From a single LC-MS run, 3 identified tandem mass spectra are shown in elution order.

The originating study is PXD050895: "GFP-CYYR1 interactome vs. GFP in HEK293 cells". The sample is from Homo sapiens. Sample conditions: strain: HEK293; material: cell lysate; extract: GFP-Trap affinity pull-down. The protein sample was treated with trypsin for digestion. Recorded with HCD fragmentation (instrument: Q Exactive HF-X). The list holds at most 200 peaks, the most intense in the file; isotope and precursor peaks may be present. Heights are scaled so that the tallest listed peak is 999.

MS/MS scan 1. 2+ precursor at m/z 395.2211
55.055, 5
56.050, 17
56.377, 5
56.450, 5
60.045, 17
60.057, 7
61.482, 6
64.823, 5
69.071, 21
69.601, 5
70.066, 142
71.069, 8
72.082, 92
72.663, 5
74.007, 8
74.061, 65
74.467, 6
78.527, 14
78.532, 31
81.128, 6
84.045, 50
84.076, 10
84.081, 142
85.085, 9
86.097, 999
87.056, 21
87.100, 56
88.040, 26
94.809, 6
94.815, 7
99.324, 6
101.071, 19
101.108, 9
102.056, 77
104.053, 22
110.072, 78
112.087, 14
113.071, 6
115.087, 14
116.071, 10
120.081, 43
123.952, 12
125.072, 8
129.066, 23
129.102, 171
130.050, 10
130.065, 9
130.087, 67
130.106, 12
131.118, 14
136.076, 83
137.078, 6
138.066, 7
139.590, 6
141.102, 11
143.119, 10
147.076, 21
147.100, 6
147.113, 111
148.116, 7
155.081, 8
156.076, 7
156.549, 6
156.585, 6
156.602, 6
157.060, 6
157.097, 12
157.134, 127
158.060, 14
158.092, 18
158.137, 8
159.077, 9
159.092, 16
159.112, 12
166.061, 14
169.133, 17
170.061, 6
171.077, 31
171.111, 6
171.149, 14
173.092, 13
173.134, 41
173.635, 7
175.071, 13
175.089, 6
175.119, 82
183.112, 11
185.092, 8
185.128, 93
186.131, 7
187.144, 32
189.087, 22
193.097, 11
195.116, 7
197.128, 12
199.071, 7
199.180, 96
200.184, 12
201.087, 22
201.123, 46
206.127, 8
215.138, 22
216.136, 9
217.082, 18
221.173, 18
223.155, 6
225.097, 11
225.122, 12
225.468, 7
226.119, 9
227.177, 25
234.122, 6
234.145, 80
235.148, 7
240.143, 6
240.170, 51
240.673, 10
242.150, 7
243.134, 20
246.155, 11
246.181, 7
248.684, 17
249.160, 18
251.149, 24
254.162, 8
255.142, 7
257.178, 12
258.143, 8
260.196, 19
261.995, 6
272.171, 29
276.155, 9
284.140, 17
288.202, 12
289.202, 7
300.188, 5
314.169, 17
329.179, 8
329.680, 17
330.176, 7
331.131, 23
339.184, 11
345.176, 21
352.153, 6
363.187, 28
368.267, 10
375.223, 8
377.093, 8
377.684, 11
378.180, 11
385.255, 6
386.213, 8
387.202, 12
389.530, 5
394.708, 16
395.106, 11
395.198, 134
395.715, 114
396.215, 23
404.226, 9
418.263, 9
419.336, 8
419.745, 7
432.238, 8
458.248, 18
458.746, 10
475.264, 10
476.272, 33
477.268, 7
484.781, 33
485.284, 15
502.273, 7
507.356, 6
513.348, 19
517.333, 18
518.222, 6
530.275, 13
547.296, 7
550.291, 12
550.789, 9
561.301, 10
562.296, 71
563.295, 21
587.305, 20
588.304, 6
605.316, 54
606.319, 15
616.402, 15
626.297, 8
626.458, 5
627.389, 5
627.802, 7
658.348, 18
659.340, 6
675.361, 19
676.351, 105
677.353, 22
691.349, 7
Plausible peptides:
1. IAELESK: very strong
Intensity explained: 47%
Explained peaks: y1+ +K 147.113, y2+ +S 234.145, y3+ +E 363.187, y4+ +L 476.272, y5+ +E 605.316, y6+ +A 676.351, b2+ +IA 185.128, b3+ +E 314.169, y1-H2O+ 129.102, y1-NH3+ 130.087, y2-H2O+ 216.136, y3-H2O+ 345.176, y5-H2O+ 587.305, a2+ 157.134, precursor-H2O++ 386.213, int(AE-CO) 173.092, int(ES-CO) 189.087, int(ES-H2O) 199.071, int(AE) 201.087, int(EL-CO) 215.138, int(ES) 217.082, int(EL-H2O) 225.122, int(EL) 243.134, imm S 60.045, imm E-H2O 84.045, imm K-NH3 84.081, imm L/I 86.097, imm K 101.108, imm E 102.056, imm K-NH3 M+1 85.085, imm L/I M+1 87.100, y1+ M+1 148.116, a2+ M+1 158.137, b2+ M+1 186.131, y2+ M+1 235.148, y5-H2O+ M+1 588.304, y5+ M+1 606.319, y6+ M+1 677.353

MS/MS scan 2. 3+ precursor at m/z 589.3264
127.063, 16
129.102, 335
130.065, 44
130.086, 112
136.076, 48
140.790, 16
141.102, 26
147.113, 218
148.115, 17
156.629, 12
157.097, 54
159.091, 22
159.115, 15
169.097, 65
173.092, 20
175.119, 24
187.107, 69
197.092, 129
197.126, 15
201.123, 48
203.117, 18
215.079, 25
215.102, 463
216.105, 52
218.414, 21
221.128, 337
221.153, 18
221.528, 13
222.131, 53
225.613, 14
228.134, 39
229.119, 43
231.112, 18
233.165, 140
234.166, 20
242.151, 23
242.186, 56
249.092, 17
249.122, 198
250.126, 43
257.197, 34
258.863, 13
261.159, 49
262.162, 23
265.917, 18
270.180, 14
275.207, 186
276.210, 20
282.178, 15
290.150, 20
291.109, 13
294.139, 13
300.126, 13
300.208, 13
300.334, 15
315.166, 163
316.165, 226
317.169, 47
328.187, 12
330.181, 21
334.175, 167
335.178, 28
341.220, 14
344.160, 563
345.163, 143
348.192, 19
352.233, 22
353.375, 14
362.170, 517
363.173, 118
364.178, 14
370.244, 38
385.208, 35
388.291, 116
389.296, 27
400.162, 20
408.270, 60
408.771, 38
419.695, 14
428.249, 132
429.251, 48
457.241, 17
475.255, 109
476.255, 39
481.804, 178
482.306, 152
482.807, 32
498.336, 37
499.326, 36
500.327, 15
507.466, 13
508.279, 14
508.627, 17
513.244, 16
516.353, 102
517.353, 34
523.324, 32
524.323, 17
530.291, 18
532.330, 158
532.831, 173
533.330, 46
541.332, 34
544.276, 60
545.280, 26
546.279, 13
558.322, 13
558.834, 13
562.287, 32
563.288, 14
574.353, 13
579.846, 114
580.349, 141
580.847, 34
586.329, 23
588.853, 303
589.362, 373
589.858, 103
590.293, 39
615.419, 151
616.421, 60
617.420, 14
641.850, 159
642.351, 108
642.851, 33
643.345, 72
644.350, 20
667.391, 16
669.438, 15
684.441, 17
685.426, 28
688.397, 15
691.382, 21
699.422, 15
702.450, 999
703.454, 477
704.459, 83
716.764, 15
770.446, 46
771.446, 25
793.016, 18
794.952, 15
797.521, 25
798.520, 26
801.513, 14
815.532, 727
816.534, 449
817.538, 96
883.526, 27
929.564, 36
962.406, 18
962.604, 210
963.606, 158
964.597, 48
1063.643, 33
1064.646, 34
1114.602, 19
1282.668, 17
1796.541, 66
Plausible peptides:
1. GVLDVPACQIAIRPEGK: strong
Intensity explained: 12%
Explained peaks: y1+ +K 147.113, y5+ 586.329, y7+ +AI 770.446, y10+ +CQI 1114.602, y12++ +PA 641.850, y13++ +V 691.382, b2+ +GV 157.097, b3+ +L 270.180, b4+ +D 385.208, y1-NH3+ 130.086, y2-NH3+ 187.107, y3-H2O+ 315.166, a2+ 129.102, a3+ 242.186, y1+ M+1 148.115, y12++ M+1 642.351, y12++ M+2 642.851, y7+ M+1 771.446

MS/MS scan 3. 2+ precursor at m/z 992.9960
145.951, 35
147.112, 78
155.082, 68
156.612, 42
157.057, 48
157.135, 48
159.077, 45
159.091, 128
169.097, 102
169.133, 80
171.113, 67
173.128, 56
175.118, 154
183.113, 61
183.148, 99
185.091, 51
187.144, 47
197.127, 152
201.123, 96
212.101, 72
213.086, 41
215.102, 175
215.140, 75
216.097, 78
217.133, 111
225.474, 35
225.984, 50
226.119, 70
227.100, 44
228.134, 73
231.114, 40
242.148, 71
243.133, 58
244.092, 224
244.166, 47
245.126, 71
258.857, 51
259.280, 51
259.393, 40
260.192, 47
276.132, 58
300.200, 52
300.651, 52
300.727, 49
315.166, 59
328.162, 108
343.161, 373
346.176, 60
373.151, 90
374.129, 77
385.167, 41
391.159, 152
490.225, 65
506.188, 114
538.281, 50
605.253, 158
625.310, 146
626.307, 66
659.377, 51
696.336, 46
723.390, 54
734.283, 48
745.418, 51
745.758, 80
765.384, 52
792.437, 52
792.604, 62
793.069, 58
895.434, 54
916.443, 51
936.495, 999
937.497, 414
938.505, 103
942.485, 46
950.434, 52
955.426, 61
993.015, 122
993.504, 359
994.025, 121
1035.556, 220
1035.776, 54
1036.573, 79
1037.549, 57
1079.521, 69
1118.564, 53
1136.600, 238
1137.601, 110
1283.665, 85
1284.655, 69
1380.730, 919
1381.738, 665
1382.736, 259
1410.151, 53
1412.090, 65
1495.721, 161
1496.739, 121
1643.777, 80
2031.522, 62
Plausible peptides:
1. VDQFDPFTVPTISFICR: very strong
Intensity explained: 62%
Explained peaks: y1+ +R 175.118, y4+ +FIC 538.281, y5+ +S 625.310, y8+ +PTI 936.495, y9+ +V 1035.556, y10+ +T 1136.600, y11+ +F 1283.665, y12+ +P 1380.730, b2+ +VD 215.102, b3+ +Q 343.161, b4+ +F 490.225, b5+ +D 605.253, b8+ +PFT 950.434, a3+ 315.166, int(VP-CO) 169.133, int(TV-CO) 173.128, int(TV-H2O) 183.113, int(DP-CO) 185.091, int(TI-CO) 187.144, int(VP) 197.127, int(TV) 201.123, int(DP) 213.086, int(TI) 215.140, int(DQ-CO) 216.097, int(PF-CO) 217.133, int(DQ) 244.092, int(PF) 245.126, int(QF) 276.132, int(PFT-H2O) 328.162, int(PFT) 346.176, int(DQF) 391.159, int(DQFD) 506.188, int(PTISFI) 659.377, y8+ M+1 937.497, y8+ M+2 938.505, y10+ M+1 1137.601, y12+ M+1 1381.738, y12+ M+2 1382.736